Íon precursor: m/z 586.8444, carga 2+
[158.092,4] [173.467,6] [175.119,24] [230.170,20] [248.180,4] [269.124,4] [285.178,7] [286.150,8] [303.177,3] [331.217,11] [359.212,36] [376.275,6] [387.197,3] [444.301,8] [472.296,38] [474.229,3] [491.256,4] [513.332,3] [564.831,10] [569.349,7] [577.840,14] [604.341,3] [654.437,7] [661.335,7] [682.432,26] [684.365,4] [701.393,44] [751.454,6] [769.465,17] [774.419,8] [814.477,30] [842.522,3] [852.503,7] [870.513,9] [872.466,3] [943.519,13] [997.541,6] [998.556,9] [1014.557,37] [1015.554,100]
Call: (+229.16)-ELPISTQR
Confidence: almost certain, 99%
Other contenders: -
Modified residues: a TMT 6/10/11-plex tag on the N-terminus; Theoretical neutral mass: 1171.6764 Da; Matched intensity: 60%; Bond coverage: 7 of 7; Protein match: Putative nitroreductase family protein (CTHT_0068060, G0SGZ0); Position in protein: 26-33; Residues the ladder does not order: none
Peaks accounted for:
[158.092,4][y1-NH3] [173.467,6][?] [175.119,24][y1] [230.170,20][whole tag] [248.180,4][?] [269.124,4][?] [285.178,7][?] [286.150,8][y2-NH3] [303.177,3][y2] [331.217,11][a1] [359.212,36][b1] [376.275,6][?] [387.197,3][y3-NH3] [444.301,8][a2] [472.296,38][b2] [474.229,3][y4-NH3] [491.256,4][y4] [513.332,3][?] [564.831,10][?] [569.349,7][b3] [577.840,14][precursor-H2O 2+] [604.341,3][y5] [654.437,7][a4] [661.335,7][?] [682.432,26][b4] [684.365,4][y6-NH3] [701.393,44][y6] [751.454,6][b5-H2O] [769.465,17][b5] [774.419,8][?] [814.477,30][y7] [842.522,3][a6] [852.503,7][b6-H2O] [870.513,9][b6] [872.466,3][?] [943.519,13][?] [997.541,6][?] [998.556,9][?] [1014.557,37][?] [1015.554,100][?]

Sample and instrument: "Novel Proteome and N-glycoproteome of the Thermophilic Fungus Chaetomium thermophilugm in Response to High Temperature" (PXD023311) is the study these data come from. In terms of species, the sample is from Thermochaetoides thermophila. The sample: strain: CGMCC 3.17990; material: mycelium; medium: CCM medium; time: 3 days growth; temperature: 30, 50 and 55 °C mixed in one TMT set; fraction: 5. The enzyme used for digestion was trypsin. Tandem mass spectra were obtained on Q Exactive Plus by means of HCD fragmentation.